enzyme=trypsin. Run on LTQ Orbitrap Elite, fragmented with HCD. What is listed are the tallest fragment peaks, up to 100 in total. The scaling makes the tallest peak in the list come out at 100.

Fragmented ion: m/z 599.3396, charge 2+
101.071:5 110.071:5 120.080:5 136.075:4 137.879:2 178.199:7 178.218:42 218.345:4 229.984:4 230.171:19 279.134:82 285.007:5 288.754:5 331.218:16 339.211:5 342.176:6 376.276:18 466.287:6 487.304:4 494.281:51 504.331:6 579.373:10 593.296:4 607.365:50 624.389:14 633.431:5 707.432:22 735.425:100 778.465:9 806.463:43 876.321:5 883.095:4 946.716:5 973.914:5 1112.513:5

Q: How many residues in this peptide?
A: Its length is 8 residues.

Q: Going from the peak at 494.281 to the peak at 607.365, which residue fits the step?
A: The residue matching the gap of 113.084 is leucine or isoleucine (L/I), residue mass 113.084.

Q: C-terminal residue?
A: Tyrosine, i.e. Y.

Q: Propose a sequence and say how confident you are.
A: [TMT6plex]-TYLQALPY - high

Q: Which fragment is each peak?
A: 735.425 [b4], 279.134 [y2], 494.281 [b2], 607.365 [b3], 806.463 [b5], 707.432 [a4], 230.171 [tag ion], 331.218 [b1], 579.373 [a3], 778.465 [a5], 466.287 [a2], 101.071 [imm Q], 136.075 [imm Y]

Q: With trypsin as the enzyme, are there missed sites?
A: None present.